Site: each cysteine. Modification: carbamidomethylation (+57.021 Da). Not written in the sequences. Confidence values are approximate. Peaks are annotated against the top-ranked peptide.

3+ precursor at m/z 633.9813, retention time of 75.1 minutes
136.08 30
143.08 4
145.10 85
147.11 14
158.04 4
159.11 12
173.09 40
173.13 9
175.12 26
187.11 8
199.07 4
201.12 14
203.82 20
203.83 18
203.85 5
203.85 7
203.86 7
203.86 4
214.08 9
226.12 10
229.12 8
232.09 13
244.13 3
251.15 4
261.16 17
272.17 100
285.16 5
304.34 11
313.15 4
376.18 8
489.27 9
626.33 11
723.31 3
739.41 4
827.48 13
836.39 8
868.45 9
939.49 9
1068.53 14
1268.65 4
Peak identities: nothing assigned
Leading candidate: no confident match
Measured neutral mass: 1898.922 Da

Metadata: Enzyme: trypsin. Run on Q Exactive.